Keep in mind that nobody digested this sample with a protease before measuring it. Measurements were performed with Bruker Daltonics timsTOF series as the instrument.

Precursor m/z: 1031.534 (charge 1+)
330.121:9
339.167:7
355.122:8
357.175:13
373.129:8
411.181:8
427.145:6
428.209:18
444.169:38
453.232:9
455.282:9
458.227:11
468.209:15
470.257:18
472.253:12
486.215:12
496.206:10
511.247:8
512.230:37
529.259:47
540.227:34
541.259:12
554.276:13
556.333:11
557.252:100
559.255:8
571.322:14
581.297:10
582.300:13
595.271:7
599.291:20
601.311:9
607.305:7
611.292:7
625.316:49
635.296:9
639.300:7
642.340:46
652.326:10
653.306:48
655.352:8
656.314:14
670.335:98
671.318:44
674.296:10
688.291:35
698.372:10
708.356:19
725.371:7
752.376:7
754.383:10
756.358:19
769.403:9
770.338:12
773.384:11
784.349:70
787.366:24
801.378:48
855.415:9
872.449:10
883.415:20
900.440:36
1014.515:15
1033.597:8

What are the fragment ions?
444.169 -> b4; 557.252 -> b5 +L; 670.335 -> b6 +L; 801.378 -> b7 +M; 900.440 -> b8 +V; 427.145 -> b4-NH3; 540.227 -> b5-NH3; 652.326 -> b6-H2O; 653.306 -> b6-NH3; 784.349 -> b7-NH3; 883.415 -> b8-NH3; 529.259 -> a5; 642.340 -> a6; 773.384 -> a7; 872.449 -> a8; 1014.515 -> p-NH3; 339.167 -> internal-ENL-H2O; 355.122 -> internal-EEN-H2O; 357.175 -> internal-ENL; 373.129 -> internal-EEN; 470.257 -> internal-ENLL; 472.253 -> internal-NLLM; 486.215 -> internal-EENL

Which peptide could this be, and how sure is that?
- AEENLLMVL (confidence 0.99)